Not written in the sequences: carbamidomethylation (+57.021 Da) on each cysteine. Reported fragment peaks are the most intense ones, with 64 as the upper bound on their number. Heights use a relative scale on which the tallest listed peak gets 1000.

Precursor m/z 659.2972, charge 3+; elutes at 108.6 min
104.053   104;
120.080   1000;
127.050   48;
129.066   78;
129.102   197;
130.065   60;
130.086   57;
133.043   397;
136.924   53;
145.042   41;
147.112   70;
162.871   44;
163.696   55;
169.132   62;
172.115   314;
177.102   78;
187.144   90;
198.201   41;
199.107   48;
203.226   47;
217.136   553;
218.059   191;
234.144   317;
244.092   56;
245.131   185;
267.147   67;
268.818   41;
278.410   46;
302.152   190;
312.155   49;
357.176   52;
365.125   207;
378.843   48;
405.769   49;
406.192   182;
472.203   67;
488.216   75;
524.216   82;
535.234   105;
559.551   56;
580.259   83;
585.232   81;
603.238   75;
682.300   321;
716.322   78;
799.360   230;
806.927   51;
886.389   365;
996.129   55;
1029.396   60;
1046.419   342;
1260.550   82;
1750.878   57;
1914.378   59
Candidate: MLGADDITICGFFEGDSK, near certain, 99%
Modified residues: only the fixed ones; Chemical formula: C85H130N20O30S2; Calculated mass: 1974.8703 Da; Precursor error: -0.3 ppm; Backbone bonds with an ion: 13 of 17; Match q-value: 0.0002; Measured neutral mass: 1974.870 Da; Residues the ladder does not order: M1-L2, A4-D5, G11-F12, G15-D16
Assignments:
147.112  y1
234.144  y2
406.192  y4
535.234  y5
682.300  y6
886.389  y8
1046.419  y9
580.259  y10(2+)
1260.550  y11
245.131  b2
302.152  b3
488.216  b5
603.238  b6
716.322  b7
129.102  y1-18
130.086  y1-17
1029.396  y9-17
585.232  b6-18
799.360  b8-18
217.136  a2
129.066  internal-GA
218.059  internal-CG
244.092  internal-GAD
357.176  internal-LGAD
365.125  internal-CGF
104.053  imm(M)
120.080  imm(F)
133.043  imm(C(cam))

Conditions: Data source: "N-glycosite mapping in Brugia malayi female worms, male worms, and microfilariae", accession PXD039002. The sample was obtained from Brugia malayi. Conditions of this sample: material: whole worms; time: adult female; treatment: PNGase F deglycosylation in 18O water; extract: total tryptic peptides (no enrichment). For digestion, trypsin was used. Fragment spectra were generated by HCD and measured on Q Exactive.